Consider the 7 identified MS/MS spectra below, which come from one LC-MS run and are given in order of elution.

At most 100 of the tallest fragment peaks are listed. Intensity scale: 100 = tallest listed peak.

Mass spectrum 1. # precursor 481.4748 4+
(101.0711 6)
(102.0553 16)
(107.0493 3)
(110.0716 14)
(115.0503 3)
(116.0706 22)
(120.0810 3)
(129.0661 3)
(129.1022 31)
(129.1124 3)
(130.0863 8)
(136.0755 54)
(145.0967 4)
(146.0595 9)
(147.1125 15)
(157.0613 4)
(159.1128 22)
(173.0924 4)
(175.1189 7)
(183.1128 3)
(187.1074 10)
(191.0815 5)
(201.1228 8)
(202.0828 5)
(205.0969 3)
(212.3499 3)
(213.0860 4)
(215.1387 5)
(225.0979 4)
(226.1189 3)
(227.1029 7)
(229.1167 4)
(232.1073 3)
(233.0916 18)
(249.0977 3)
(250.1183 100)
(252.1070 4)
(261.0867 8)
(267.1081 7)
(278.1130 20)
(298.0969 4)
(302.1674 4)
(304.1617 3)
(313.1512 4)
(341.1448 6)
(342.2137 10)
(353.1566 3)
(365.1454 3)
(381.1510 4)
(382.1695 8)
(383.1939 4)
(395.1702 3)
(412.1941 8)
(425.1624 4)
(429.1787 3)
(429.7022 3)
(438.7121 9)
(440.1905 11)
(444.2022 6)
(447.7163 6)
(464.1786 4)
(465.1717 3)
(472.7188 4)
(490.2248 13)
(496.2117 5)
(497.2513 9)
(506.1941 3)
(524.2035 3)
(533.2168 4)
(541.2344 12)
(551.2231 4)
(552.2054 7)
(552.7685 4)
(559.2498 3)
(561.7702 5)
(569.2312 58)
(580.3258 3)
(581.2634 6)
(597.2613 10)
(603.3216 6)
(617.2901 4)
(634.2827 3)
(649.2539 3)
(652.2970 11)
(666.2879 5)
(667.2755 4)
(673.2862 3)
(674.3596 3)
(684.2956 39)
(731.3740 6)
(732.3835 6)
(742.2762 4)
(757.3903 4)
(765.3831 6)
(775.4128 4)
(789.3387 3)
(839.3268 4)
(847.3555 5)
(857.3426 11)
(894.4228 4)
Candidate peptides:
1. SNKN(+0.98)GGNQEVEIAHC(+57.02)HK | 85%
Monoisotopic mass: 1921.8701 Da
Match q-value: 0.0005
Organism: Mus musculus
Peaks accounted for: Q immonium at 101.0711, E immonium at 102.0553, H immonium at 110.0716, y1-18 at 129.1022, y1-17 at 130.0863, y1 at 147.1125, b2 at 202.0828, b3-17 at 313.1512, y6^2+ at 383.1939, y7-18^2+ at 438.7121, y3 at 444.2022, y7^2+ at 447.7163, y8^2+ at 497.2513, b6-18 at 541.2344, y9-18^2+ at 552.7685, b6 at 559.2498, y9^2+ at 561.7702, y4 at 581.2634, y10-17^2+ at 617.2901, y5 at 652.2970, b7 at 673.2862, y6 at 765.3831, y7 at 894.4228

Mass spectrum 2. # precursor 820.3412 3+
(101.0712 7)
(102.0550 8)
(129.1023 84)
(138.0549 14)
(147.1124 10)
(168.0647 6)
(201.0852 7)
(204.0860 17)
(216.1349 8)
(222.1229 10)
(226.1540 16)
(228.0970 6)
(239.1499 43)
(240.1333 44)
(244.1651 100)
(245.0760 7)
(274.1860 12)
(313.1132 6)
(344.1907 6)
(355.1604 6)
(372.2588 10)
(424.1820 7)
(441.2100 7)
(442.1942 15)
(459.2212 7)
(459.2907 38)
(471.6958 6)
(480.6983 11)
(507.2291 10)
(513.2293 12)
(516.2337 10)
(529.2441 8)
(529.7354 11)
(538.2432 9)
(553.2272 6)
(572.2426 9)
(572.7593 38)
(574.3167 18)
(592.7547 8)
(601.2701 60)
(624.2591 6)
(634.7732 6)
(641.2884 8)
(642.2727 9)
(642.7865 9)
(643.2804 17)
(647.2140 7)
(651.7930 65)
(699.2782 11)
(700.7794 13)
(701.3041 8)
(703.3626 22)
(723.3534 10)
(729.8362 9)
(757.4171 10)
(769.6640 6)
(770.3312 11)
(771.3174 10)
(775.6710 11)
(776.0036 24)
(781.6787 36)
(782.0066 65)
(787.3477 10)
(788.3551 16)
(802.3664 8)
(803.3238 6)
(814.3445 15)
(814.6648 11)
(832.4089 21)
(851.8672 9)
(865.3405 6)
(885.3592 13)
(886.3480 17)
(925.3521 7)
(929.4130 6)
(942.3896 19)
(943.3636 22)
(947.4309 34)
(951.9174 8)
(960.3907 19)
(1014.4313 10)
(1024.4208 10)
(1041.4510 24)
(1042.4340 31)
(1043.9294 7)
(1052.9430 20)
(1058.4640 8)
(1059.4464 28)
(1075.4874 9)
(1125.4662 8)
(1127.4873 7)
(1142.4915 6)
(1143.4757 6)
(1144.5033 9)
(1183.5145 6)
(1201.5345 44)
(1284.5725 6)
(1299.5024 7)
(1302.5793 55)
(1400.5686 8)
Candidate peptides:
1. QKSDAEEDGVTGS(+79.97)QDEEDSKPK | 99%
Monoisotopic mass: 2458.0021 Da
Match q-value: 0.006
Organism: Mus musculus
Peaks accounted for: a1 at 101.0712, E immonium at 102.0550, y1-18 at 129.1023, y1 at 147.1124, internal-AE at 201.0852, internal-KS at 216.1349, y2-18 at 226.1540, b2-18 at 239.1499, b2-17 at 240.1333, y2 at 244.1651, internal-ED at 245.0760, b3 at 344.1907, y3 at 372.2588, b4-18 at 441.2100, b4-17 at 442.1942, b4 at 459.2212, y4 at 459.2907, b9-18^2+ at 471.6958, b9^2+ at 480.6983, b5-17 at 513.2293, y9-18^2+ at 529.2441, y9-17^2+ at 529.7354, y9^2+ at 538.2432, b11-17^2+ at 572.2426, y10-98^2+ at 572.7593, y5 at 574.3167, y11-98^2+ at 601.2701, b6-18 at 641.2884, b6-17 at 642.2727, y12-98^2+ at 651.7930, y12^2+ at 700.7794, y6 at 703.3626, y14-98^2+ at 729.8362, b7-18 at 770.3312, b7-17 at 771.3174, y15-98^2+ at 787.3477, precursor-18^3+ at 814.3445, precursor-17^3+ at 814.6648, y7 at 832.4089, y16-98^2+ at 851.8672, b8-18 at 885.3592, b8-17 at 886.3480, y8-18 at 929.4130, b9-18 at 942.3896, b17^2+ at 943.3636, y8 at 947.4309, y18-98^2+ at 951.9174, b9 at 960.3907, b10-18 at 1041.4510, b10-17 at 1042.4340, y20-98^2+ at 1052.9430, y9-17 at 1058.4640, b10 at 1059.4464, y9 at 1075.4874, b11-18 at 1142.4915, b11-17 at 1143.4757, y10-98 at 1144.5033, y11-98 at 1201.5345, y11 at 1299.5024, y12-98 at 1302.5793, y12 at 1400.5686

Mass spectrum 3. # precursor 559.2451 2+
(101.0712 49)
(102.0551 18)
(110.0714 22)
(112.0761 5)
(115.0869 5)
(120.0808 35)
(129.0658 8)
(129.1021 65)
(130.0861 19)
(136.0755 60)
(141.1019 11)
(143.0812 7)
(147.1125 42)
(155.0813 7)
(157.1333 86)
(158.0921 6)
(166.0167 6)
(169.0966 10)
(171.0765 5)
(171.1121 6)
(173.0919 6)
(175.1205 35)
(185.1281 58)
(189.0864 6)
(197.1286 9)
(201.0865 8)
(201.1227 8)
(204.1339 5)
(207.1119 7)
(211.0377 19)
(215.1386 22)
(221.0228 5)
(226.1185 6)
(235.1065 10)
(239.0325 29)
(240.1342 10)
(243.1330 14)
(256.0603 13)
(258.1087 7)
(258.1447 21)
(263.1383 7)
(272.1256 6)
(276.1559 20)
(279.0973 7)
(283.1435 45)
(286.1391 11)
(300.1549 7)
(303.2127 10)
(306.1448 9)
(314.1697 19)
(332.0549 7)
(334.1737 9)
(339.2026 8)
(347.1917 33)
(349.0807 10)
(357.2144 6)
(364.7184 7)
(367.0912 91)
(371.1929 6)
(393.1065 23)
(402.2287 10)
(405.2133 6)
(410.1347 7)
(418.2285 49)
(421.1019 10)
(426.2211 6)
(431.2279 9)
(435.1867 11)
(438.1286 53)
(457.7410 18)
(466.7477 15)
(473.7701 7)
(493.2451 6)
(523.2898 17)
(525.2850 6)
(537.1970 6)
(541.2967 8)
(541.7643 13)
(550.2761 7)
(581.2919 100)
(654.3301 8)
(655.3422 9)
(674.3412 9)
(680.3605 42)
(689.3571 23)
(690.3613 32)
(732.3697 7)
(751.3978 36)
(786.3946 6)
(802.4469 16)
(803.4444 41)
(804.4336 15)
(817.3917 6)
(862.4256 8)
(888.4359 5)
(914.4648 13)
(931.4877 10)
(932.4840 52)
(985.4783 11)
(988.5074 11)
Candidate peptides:
1. C(+47.98)SQAVYAAEK | 85%
Monoisotopic mass: 1116.4757 Da
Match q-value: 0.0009
Organism: Mus musculus
Peaks accounted for: Q immonium at 101.0712, E immonium at 102.0551, y1-18 at 129.1021, y1-17 at 130.0861, Y immonium at 136.0755, y1 at 147.1125, a2 at 211.0377, b2-18 at 221.0228, b2 at 239.0325, y2-18 at 258.1447, internal-AAE at 272.1256, y2 at 276.1559, internal-YAA at 306.1448, internal-AVY at 334.1737, y3 at 347.1917, b3-18 at 349.0807, b3 at 367.0912, internal-AVYA at 405.2133, a4 at 410.1347, y4 at 418.2285, b4-17 at 421.1019, y8-18^2+ at 431.2279, internal-YAAE at 435.1867, b4 at 438.1286, b5 at 537.1970, y5 at 581.2919, y6 at 680.3605, y7 at 751.3978, y8-17 at 862.4256

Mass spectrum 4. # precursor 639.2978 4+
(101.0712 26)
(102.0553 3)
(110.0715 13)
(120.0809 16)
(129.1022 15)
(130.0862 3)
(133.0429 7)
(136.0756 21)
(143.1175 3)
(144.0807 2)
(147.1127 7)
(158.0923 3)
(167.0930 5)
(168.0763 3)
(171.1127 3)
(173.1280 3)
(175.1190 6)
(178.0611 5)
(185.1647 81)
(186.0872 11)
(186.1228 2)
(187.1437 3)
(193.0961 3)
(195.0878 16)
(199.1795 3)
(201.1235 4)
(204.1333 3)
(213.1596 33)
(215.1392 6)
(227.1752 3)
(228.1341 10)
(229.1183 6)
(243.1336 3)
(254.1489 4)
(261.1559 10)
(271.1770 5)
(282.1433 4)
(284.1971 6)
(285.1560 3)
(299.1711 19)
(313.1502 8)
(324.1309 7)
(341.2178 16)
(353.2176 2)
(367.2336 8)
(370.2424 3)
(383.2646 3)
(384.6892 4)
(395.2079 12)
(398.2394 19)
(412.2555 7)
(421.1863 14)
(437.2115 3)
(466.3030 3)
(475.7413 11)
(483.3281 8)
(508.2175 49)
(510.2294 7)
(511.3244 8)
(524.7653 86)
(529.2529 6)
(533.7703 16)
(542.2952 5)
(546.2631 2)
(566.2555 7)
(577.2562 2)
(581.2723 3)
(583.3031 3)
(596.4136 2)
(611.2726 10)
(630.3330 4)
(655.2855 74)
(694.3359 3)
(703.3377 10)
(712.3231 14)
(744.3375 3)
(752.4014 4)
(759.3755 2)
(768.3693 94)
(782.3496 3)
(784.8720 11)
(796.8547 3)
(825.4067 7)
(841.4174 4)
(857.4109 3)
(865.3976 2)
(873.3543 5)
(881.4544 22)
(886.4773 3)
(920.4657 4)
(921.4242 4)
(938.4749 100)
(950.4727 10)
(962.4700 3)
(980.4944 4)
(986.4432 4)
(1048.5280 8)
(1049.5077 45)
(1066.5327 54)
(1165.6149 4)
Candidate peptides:
1. GHELEFC(+57.02)LYGKEEHLTTN(+0.98)GYR | 99%
Monoisotopic mass: 2553.1594 Da
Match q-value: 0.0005
Organism: Mus musculus
Peaks accounted for: E immonium at 102.0553, H immonium at 110.0715, F immonium at 120.0809, C(cam) immonium at 133.0429, Y immonium at 136.0756, y1-17 at 158.0923, a2 at 167.0930, y1 at 175.1190, b2 at 195.0878, b3 at 324.1309, y3 at 395.2079, b4 at 437.2115, y4 at 510.2294, y9^2+ at 546.2631, b5 at 566.2555, b14^3+ at 577.2562, y5 at 611.2726, y12-18^2+ at 694.3359, y12^2+ at 703.3377, y6 at 712.3231, y13^2+ at 784.8720, b13^2+ at 796.8547, y7 at 825.4067, y14^2+ at 841.4174, b14^2+ at 865.3976, b7 at 873.3543, y15^2+ at 921.4242, y8 at 962.4700, b8 at 986.4432

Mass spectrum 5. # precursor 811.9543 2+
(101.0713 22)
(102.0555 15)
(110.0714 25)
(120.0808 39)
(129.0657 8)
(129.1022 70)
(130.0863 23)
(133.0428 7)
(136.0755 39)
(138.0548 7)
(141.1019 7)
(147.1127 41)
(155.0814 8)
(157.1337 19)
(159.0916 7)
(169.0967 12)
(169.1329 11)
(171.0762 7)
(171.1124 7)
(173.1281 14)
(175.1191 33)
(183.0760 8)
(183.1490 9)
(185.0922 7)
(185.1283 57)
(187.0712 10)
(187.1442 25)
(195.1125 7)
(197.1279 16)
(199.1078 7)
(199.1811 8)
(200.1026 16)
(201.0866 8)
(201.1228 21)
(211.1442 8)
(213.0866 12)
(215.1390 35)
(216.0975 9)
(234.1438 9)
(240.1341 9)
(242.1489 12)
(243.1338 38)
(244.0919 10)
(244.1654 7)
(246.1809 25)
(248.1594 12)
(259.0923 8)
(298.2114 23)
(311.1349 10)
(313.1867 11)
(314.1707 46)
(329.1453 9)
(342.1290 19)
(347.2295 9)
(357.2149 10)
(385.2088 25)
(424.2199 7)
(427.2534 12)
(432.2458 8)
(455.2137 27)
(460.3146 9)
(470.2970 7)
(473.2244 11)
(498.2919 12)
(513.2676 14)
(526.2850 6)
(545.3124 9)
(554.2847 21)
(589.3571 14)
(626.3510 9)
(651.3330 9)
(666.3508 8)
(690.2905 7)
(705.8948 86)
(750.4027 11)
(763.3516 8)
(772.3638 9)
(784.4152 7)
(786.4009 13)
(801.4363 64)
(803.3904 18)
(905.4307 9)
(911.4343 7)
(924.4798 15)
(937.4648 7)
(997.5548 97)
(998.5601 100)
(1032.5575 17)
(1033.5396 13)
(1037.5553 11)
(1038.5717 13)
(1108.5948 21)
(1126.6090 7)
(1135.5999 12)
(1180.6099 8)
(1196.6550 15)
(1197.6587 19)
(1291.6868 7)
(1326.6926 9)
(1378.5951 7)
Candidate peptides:
1. LALQ(+0.98)AQPVPDELVTK | 99%
Monoisotopic mass: 1621.8927 Da
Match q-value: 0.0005
Organism: Mus musculus
Peaks accounted for: Q immonium at 101.0713, E immonium at 102.0555, y1-18 at 129.1022, y1-17 at 130.0863, y1 at 147.1127, a2 at 157.1337, b2 at 185.1283, y2 at 248.1594, b3 at 298.2114, internal-ALQ(+0.98) at 314.1707, internal-Q(+0.98)AQ at 329.1453, internal-PDE at 342.1290, y3 at 347.2295, internal-ALQ(+0.98)A at 385.2088, b4 at 427.2534, internal-PDEL at 455.2137, y4 at 460.3146, a5 at 470.2970, b5 at 498.2919, internal-PDELV at 554.2847, y5 at 589.3571, b6 at 626.3510, internal-PVPDEL at 651.3330, y7-17 at 784.4152, y7 at 801.4363, y9 at 997.5548, y9 13C at 998.5601, y10-17 at 1108.5948, y11 at 1196.6550, y11 13C at 1197.6587

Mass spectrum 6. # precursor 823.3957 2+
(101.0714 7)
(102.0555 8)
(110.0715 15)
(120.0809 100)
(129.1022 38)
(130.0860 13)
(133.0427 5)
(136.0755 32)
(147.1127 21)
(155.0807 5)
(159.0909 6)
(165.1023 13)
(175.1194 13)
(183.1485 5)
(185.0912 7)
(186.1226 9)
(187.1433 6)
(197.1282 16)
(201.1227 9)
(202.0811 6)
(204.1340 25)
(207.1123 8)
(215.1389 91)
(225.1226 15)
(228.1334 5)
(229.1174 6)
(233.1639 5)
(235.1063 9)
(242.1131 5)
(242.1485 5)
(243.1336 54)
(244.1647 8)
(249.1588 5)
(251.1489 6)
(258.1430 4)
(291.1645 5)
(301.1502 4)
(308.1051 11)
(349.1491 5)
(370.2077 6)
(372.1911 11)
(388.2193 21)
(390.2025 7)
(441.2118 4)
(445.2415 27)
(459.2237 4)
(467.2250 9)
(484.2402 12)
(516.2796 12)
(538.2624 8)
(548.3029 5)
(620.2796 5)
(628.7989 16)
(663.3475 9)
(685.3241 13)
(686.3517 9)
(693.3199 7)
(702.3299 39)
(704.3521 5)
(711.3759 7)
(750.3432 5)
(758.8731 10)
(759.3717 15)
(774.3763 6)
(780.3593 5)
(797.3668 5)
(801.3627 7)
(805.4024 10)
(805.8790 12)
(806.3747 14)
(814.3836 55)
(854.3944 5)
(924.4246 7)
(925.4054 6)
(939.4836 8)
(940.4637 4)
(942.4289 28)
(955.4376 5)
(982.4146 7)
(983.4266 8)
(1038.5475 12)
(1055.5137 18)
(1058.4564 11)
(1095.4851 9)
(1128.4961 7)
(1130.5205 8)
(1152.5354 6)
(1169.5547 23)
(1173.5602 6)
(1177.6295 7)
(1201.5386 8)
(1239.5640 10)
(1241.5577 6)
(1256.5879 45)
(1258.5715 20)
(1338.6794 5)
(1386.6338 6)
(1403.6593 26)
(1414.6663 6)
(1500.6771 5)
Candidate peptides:
1. ELFSNLQEFAGPSGK with a sodium ion in place of a proton (+21.982 Da); the site is not settled | 90%
Peaks accounted for: Q immonium at 101.0714, a1 at 102.0555, F immonium at 120.0809, y1-18 at 129.1022, y1-17 at 130.0860, y1 at 147.1127, internal-GP at 155.0807, internal-PS at 185.0912, y2-18 at 186.1226, internal-SN at 202.0811, y2 at 204.1340, internal-FS-28 at 207.1123, a2 at 215.1389, b2-18 at 225.1226, internal-NL at 228.1334, internal-FS at 235.1063, internal-GPS at 242.1131, internal-LQ at 242.1485, b2 at 243.1336, y3 at 291.1645, internal-FSN at 349.1491, y4-18 at 370.2077, b3-18 at 372.1911, y4 at 388.2193, b3 at 390.2025, y5 at 445.2415, b4-18 at 459.2237, y6 at 516.2796, y12-17^2+ at 620.2796, y12^2+ at 628.7989, y7 at 663.3475, b6-18 at 686.3517, y13-18^2+ at 693.3199, y13^2+ at 702.3299, b6 at 704.3521, y14^2+ at 758.8731, y14^2+ 13C at 759.3717, y9-18 at 924.4246, y9-17 at 925.4054, y9 at 942.4289, y10 at 1055.5137, b9 at 1130.5205, y11-17 at 1152.5354, y11 at 1169.5547, a10 at 1173.5602, b10 at 1201.5386, y12-17 at 1239.5640, b11-17 at 1241.5577, y12 at 1256.5879, b11 at 1258.5715, y13-17 at 1386.6338, y13 at 1403.6593

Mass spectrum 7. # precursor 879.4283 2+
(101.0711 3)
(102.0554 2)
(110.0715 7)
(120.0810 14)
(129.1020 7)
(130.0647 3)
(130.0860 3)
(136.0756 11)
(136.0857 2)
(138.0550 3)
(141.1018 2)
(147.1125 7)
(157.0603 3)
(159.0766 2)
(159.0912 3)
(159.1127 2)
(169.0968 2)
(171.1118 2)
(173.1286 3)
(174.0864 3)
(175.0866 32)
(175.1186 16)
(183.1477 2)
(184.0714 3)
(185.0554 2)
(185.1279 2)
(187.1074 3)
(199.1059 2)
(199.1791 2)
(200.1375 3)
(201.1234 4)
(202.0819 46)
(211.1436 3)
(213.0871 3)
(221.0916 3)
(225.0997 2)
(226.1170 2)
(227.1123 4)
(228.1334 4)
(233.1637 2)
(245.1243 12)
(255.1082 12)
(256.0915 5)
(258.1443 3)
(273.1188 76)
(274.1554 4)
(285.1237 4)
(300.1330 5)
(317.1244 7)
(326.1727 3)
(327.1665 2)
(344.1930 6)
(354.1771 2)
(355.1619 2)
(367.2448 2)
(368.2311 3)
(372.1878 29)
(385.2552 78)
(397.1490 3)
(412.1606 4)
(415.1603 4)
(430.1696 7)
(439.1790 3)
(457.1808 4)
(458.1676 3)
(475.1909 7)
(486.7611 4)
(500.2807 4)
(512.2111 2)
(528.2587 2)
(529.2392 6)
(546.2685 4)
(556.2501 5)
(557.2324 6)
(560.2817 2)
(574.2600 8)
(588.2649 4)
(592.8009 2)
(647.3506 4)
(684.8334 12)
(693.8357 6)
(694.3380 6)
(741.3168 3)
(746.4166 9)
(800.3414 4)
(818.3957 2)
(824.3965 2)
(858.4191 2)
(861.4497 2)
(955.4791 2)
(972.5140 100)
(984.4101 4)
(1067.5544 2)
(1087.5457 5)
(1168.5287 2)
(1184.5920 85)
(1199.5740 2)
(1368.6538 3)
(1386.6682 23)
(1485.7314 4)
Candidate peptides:
1. NSAVW(+15.99)PDPEVFDPLR | 90%
Monoisotopic mass: 1756.8420 Da
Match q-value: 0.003
Organism: Mus musculus
Peaks accounted for: E immonium at 102.0554, F immonium at 120.0810, internal-SA at 159.0766, W immonium at 159.0912, internal-AV at 171.1118, a2 at 174.0864, y1 at 175.1186, internal-PL-28 at 183.1477, b2-18 at 184.0714, b2-17 at 185.0554, b2 at 202.0819, internal-PL at 211.1436, internal-PD at 213.0871, a3 at 245.1243, b3-18 at 255.1082, b3-17 at 256.0915, internal-SAV at 258.1443, b3 at 273.1188, internal-W(+15.99)P at 300.1330, internal-PEV at 326.1727, a4 at 344.1930, b4-18 at 354.1771, b4-17 at 355.1619, y3-18 at 367.2448, y3-17 at 368.2311, b4 at 372.1878, y3 at 385.2552, internal-W(+15.99)PD at 415.1603, internal-PDPE at 439.1790, y8^2+ at 486.7611, y4 at 500.2807, internal-W(+15.99)PDP at 512.2111, a5 at 546.2685, b5-18 at 556.2501, b5-17 at 557.2324, b5 at 574.2600, internal-PEVFD at 588.2649, y10^2+ at 592.8009, y5 at 647.3506, y11-18^2+ at 684.8334, y11^2+ at 693.8357, y11^2+ 13C at 694.3380, y6 at 746.4166, y8-17 at 955.4791, y8 at 972.5140, y9 at 1087.5457, y10 at 1184.5920, y11-18 at 1368.6538, y11 at 1386.6682, y12 at 1485.7314

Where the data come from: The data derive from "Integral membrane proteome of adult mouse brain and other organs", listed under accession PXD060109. Derived from Mus musculus. Sample conditions: genotype: wild type; material: lung; extract: integral membrane fraction (carbonate-extracted); time: adult. Enzyme used for proteolysis: trypsin.